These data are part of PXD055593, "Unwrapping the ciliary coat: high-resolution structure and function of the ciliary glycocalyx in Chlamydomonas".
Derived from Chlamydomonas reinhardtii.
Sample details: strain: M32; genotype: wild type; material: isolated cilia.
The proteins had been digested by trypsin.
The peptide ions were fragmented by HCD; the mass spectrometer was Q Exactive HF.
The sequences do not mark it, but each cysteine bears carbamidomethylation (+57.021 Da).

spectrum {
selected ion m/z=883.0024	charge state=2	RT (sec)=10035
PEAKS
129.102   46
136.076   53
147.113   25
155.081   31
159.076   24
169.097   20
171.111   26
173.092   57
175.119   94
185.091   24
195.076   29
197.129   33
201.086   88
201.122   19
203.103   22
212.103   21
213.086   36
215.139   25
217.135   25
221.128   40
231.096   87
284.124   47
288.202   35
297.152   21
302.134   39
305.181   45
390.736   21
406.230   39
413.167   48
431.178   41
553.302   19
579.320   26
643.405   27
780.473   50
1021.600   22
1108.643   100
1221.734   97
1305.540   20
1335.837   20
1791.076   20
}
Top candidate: AETEILSLQHLLELR - 99%
PTMs: none
Elemental formula: C78H133N21O25
Precursor error: +6.9 ppm
Bond coverage: 10 of 14
Protein match: Dynein regulatory complex protein 12 (CHLRE_03g156300v5, A0A2K3DW17)
Protein positions: 23-37
Organism: Chlamydomonas reinhardtii
Measured neutral mass: 1763.990 Da
Residues whose order the peaks leave open: A1-E2, L8-Q9, L11-E13
Annotation:
  175.12 y1 +R
  288.20 y2 +L
  643.41 y5 +LLE
  780.47 y6 +H
  1021.60 y8 +LQ
  1108.64 y9 +S
  1221.73 y10 +L
  201.09 b2 +AE
  302.13 b3 +T
  431.18 b4 +E
  284.12 b3-H2O
  413.17 b4-H2O
  173.09 a2
  201.12 LS internal
  203.10 ET-CO internal
  213.09 ET-H2O internal
  231.10 ET internal